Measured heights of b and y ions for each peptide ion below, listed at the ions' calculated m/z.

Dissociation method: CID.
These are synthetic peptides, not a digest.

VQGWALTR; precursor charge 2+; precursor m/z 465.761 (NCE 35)
-----
* 175.119 (13) = y1
* 228.134 (299) = b2
* 276.167 (42) = y2
* 285.156 (40) = b3
* 323.687 (2) = y5²⁺
* 352.198 (2) = y6²⁺
* 389.251 (50) = y3
* 416.227 (99) = y7²⁺
* 460.288 (130) = y4
* 471.235 (6) = b4
* 542.272 (17) = b5
* 646.367 (64) = y5
* 655.356 (19) = b6
* 703.389 (999) = y6
* 756.404 (4) = b7
* 831.447 (16) = y7
-----

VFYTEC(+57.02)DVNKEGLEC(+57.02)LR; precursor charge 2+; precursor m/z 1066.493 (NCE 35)
-----
* 448.234 (106) = y3
* 511.255 (20) = b4
* 559.785 (17) = y9²⁺
* 577.276 (144) = y4
* 609.319 (75) = y10²⁺
* 640.298 (64) = b5
* 690.360 (118) = y5
* 693.306 (27) = b11²⁺
* 746.848 (91) = y12²⁺
* 747.382 (999) = y6
* 778.359 (55) = b13²⁺
* 800.328 (28) = b6
* 861.893 (283) = y14²⁺
* 876.424 (523) = y7
* 915.355 (143) = b7
* 943.425 (510) = y15²⁺
* 1004.519 (306) = y8
* 1014.424 (85) = b8
* 1118.562 (505) = y9
* 1128.467 (65) = b9
* 1217.631 (451) = y10
* 1256.562 (63) = b10
* 1332.658 (168) = y11
* 1385.604 (236) = b11
* 1442.626 (9) = b12
* 1492.688 (328) = y12
* 1555.710 (27) = b13
* 1621.731 (115) = y13
* 1684.752 (18) = b14
* 1722.779 (79) = y14
* 1885.842 (12) = y15
* 1957.867 (33) = b16
-----

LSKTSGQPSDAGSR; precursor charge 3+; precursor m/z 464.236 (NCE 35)
-----
* 175.119 (3) = y1
* 201.123 (35) = b2
* 253.122 (4) = y5²⁺
* 262.151 (7) = y2
* 287.663 (1) = b6²⁺
* 319.172 (79) = y3
* 329.218 (34) = b3
* 345.164 (999) = y7²⁺
* 351.693 (319) = b7²⁺
* 390.210 (78) = y4
* 400.219 (34) = b8²⁺
* 409.194 (8) = y8²⁺
* 430.266 (16) = b4
* 437.704 (17) = y9²⁺
* 443.735 (99) = b9²⁺
* 501.249 (76) = b10²⁺
* 505.237 (132) = y5
* 517.298 (12) = b5
* 531.744 (21) = y11²⁺
* 536.767 (43) = b11²⁺
* 565.278 (2) = b12²⁺
* 574.320 (28) = b6
* 592.269 (56) = y6
* 595.792 (88) = y12²⁺
* 608.794 (3) = b13²⁺
* 639.308 (160) = y13²⁺
* 689.321 (405) = y7
* 702.378 (392) = b7
* 817.380 (1) = y8
* 874.401 (1) = y9
* 886.463 (2) = b9
* 1062.481 (1) = y11
-----

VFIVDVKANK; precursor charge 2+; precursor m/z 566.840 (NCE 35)
-----
* 247.144 (566) = b2
* 261.156 (46) = y2
* 280.182 (8) = y5²⁺
* 332.193 (101) = y3
* 337.695 (21) = y6²⁺
* 360.228 (318) = b3
* 387.229 (65) = y7²⁺
* 401.247 (2) = b7²⁺
* 436.766 (9) = b8²⁺
* 443.771 (964) = y8²⁺
* 459.297 (68) = b4
* 460.288 (114) = y4
* 493.787 (7) = b9²⁺
* 517.306 (481) = y9²⁺
* 559.356 (157) = y5
* 574.324 (50) = b5
* 673.392 (77) = b6
* 674.383 (682) = y6
* 773.452 (999) = y7
* 801.487 (17) = b7
* 872.524 (49) = b8
* 886.536 (808) = y8
* 986.567 (78) = b9
* 1033.604 (28) = y9
-----

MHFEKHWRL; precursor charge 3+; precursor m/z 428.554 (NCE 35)
-----
* 132.102 (6) = y1
* 135.057 (1) = b2²⁺
* 237.645 (1) = y3²⁺
* 269.107 (294) = b2
* 273.112 (1) = b4²⁺
* 288.203 (14) = y2
* 306.174 (533) = y4²⁺
* 337.160 (15) = b5²⁺
* 370.222 (144) = y5²⁺
* 405.689 (41) = b6²⁺
* 416.175 (36) = b3
* 434.743 (18) = y6²⁺
* 474.282 (187) = y3
* 498.729 (18) = b7²⁺
* 508.277 (999) = y7²⁺
* 545.218 (110) = b4
* 576.780 (690) = b8²⁺
* 576.807 (690) = y8²⁺
* 611.341 (180) = y4
* 673.313 (57) = b5
* 739.436 (16) = y5
* 868.479 (11) = y6
* 1015.547 (3) = y7
-----

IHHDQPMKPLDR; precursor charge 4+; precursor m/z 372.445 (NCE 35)
-----
* 130.075 (7) = b3³⁺
* 145.577 (1) = y2²⁺
* 168.417 (1) = b4³⁺
* 175.119 (54) = y1
* 194.608 (14) = b3²⁺
* 202.119 (4) = y3²⁺
* 210.131 (3) = y5³⁺
* 211.103 (5) = b5³⁺
* 243.454 (6) = b6³⁺
* 250.645 (208) = y4²⁺
* 251.150 (100) = b2
* 252.122 (140) = b4²⁺
* 286.162 (173) = y7³⁺
* 290.146 (50) = y2
* 314.692 (37) = y5²⁺
* 316.151 (254) = b5²⁺
* 362.183 (35) = b9³⁺
* 364.677 (45) = b6²⁺
* 367.190 (1) = y9³⁺
* 380.213 (28) = y6²⁺
* 388.209 (64) = b3
* 399.878 (18) = b10³⁺
* 403.230 (74) = y3
* 412.877 (149) = y10³⁺
* 428.739 (619) = y7²⁺
* 438.220 (23) = b11³⁺
* 458.563 (999) = y11³⁺
* 492.768 (31) = y8²⁺
* 494.245 (35) = b8²⁺
* 500.283 (248) = y4
* 503.236 (78) = b4
* 542.771 (8) = b9²⁺
* 550.282 (31) = y9²⁺
* 599.313 (3) = b10²⁺
* 618.811 (32) = y10²⁺
* 628.378 (48) = y5
* 631.295 (45) = b5
* 687.341 (1) = y11²⁺
* 728.347 (4) = b6
* 759.418 (12) = y6
* 856.471 (2) = y7
* 859.388 (25) = b7
* 984.530 (1) = y8
* 987.483 (1) = b8
-----

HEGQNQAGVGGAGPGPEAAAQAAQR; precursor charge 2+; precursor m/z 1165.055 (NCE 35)
-----
* 374.215 (5) = y3
* 445.252 (53) = y4
* 452.189 (24) = b4
* 566.232 (51) = b5
* 573.310 (51) = y5
* 583.799 (20) = y12²⁺
* 644.347 (142) = y6
* 647.829 (16) = y14²⁺
* 659.300 (10) = b15²⁺
* 676.339 (10) = y15²⁺
* 694.290 (111) = b6
* 704.850 (17) = y16²⁺
* 715.385 (107) = y7
* 765.327 (183) = b7
* 772.348 (7) = b17²⁺
* 786.422 (290) = y8
* 818.414 (5) = y19²⁺
* 822.349 (117) = b8
* 921.417 (392) = b9
* 978.439 (145) = b10
* 978.451 (145) = b22²⁺
* 1003.494 (24) = y22²⁺
* 1012.517 (212) = y10
* 1032.004 (225) = y23²⁺
* 1035.460 (134) = b11
* 1069.538 (99) = y11
* 1096.526 (19) = y24²⁺
* 1106.497 (346) = b12
* 1166.591 (27) = y12
* 1223.613 (696) = y13
* 1260.572 (11) = b14
* 1294.650 (211) = y14
* 1317.593 (73) = b15
* 1351.671 (218) = y15
* 1408.693 (999) = y16
* 1414.646 (8) = b16
* 1507.761 (144) = y17
* 1543.688 (194) = b17
* 1564.783 (422) = y18
* 1614.725 (28) = b18
* 1635.820 (202) = y19
* 1685.763 (120) = b19
* 1756.800 (109) = b20
* 1763.878 (84) = y20
* 1877.921 (110) = y21
* 1884.858 (87) = b21
* 1955.895 (43) = b22
-----

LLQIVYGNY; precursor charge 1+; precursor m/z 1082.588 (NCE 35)
-----
* 353.146 (57) = y3
* 355.234 (133) = b3
* 468.318 (188) = b4
* 516.209 (125) = y4
* 567.386 (659) = b5
* 615.277 (268) = y5
* 728.361 (151) = y6
* 730.450 (999) = b6
* 787.471 (434) = b7
* 856.420 (333) = y7
* 901.514 (707) = b8
* 969.504 (7) = y8
-----

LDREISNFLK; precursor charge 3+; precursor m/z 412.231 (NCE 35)
-----
* 147.113 (65) = y1
* 193.113 (5) = b3²⁺
* 204.136 (5) = y3²⁺
* 229.118 (62) = b2
* 257.635 (49) = b4²⁺
* 260.197 (62) = y2
* 261.158 (43) = y4²⁺
* 304.674 (183) = y5²⁺
* 314.177 (344) = b5²⁺
* 357.693 (171) = b6²⁺
* 361.216 (64) = y6²⁺
* 385.219 (16) = b3
* 407.265 (134) = y3
* 425.737 (2) = y7²⁺
* 488.248 (68) = b8²⁺
* 503.788 (250) = y8²⁺
* 514.262 (227) = b4
* 521.308 (394) = y4
* 544.790 (38) = b9²⁺
* 561.301 (962) = y9²⁺
* 608.340 (999) = y5
* 627.346 (164) = b5
* 714.378 (34) = b6
* 721.424 (27) = y6
* 828.421 (15) = b7
* 850.467 (3) = y7
* 975.489 (29) = b8
* 1006.568 (1) = y8
-----

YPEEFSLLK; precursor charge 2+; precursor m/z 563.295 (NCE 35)
-----
* 260.197 (96) = y2
* 261.123 (294) = b2
* 304.194 (36) = y5²⁺
* 373.281 (141) = y3
* 390.166 (92) = b3
* 433.237 (121) = y7²⁺
* 460.313 (96) = y4
* 481.763 (999) = y8²⁺
* 519.209 (154) = b4
* 607.381 (192) = y5
* 666.277 (58) = b5
* 736.424 (143) = y6
* 753.309 (812) = b6
* 865.467 (364) = y7
* 866.393 (356) = b7
* 962.519 (270) = y8
* 979.477 (167) = b8
-----